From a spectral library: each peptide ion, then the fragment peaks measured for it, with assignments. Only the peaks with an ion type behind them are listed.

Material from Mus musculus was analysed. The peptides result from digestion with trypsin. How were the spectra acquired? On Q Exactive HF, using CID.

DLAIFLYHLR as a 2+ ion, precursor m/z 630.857
201.122 66 a2
229.116 126 b2
288.204 29 y2
300.156 204 b3
332.199 17 AIF internal
351.209 28 y5^2+
408.236 19 y3-NH3
413.240 129 b4
424.744 31 y6^2+
425.265 217 y3
561.279 18 FLYH internal
571.300 100 y4-NH3
573.341 26 y9^2+
588.326 390 y4
684.382 19 y5-NH3
701.412 575 y5
831.450 55 y6-NH3
848.479 999 y6
944.537 19 y7-NH3
961.563 422 y7
1032.599 442 y8
Chance of being right: 99%

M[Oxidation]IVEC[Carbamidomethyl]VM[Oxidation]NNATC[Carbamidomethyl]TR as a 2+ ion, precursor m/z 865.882
360.195 999 b3
436.195 385 y3
537.243 503 y4
590.266 171 y5-H2O
608.287 701 y5
735.808 698 y12^2+
783.847 183 y13-NH3^2+
833.866 818 parent-CH4SO^2+
836.368 929 y7
919.403 200 y8-CH4SO
983.421 922 y8
1194.509 161 b10
1242.496 335 y10
1371.551 349 y11
Chance of being right: 90%